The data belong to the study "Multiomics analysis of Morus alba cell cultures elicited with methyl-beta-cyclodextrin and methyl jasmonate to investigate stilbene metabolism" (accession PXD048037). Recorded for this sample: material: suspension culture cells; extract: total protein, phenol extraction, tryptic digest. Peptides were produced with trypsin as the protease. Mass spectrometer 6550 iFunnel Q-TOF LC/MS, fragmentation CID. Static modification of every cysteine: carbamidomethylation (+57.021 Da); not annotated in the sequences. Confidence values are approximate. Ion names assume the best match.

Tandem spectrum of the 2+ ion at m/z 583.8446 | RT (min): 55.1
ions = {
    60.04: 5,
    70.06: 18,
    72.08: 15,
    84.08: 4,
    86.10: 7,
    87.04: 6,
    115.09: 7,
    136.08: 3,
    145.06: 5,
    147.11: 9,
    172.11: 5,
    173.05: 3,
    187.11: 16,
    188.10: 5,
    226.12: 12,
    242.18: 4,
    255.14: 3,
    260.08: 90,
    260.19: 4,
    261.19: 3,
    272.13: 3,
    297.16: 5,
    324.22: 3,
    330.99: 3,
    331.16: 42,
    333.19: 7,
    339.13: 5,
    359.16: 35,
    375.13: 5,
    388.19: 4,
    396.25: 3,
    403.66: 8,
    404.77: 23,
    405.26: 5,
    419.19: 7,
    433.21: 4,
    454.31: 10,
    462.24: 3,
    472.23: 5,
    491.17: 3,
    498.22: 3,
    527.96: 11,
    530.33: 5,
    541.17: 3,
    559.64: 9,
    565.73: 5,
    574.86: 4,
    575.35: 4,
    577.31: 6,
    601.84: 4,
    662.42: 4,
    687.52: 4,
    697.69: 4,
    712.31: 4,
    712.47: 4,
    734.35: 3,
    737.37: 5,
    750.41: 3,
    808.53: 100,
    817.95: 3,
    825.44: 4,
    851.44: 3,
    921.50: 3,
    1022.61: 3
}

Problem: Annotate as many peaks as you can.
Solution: 147.11: y1 +K; 260.19: y2 +L; 808.53: y7; 404.77: y7++; 454.31: y8++ +V; 1022.61: y9 +D; 260.08: b3 +SGD; 359.16: b4 +V; 242.18: y2-H2O; 396.25: y7-NH3++; 60.04: a1; 331.16: a4; 272.13: int(GDV); 70.06: immonium P; 72.08: immonium V; 86.10: immonium L/I

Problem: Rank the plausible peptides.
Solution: SGDVPQPLLLK
Certainty: 95%

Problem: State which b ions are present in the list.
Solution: b3 and b4.

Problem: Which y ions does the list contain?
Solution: y1, y2, y7, y8 and y9.

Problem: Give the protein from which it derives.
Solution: Pyruvate kinase (L484_023313, W9RWF7, Morus notabilis), residues 176 to 186.